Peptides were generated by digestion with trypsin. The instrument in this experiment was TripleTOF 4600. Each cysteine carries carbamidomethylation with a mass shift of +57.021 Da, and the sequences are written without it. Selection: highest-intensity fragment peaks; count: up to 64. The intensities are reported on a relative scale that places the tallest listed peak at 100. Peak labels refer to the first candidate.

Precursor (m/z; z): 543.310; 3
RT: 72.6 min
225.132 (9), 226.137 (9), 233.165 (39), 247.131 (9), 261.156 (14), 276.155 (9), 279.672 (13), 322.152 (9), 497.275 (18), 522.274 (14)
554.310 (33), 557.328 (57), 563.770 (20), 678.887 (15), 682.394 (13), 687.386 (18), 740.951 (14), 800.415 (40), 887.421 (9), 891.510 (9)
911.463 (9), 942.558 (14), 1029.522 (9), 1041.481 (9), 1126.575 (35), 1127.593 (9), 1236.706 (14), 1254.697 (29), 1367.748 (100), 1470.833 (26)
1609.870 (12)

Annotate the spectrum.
[(276.16, "y2"), (557.33, "y5"), (800.42, "y7"), (1029.52, "y9"), (1126.58, "y10"), (1367.75, "y12"), (261.16, "b2"), (233.17, "a2")]

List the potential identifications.
FLLKPTQNEPAIEK - 99%

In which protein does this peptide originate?
Vitellogenin B1 (vtg b1, Q7SZF6), residues 1027 to 1040; number of other genes with the same peptide: 1.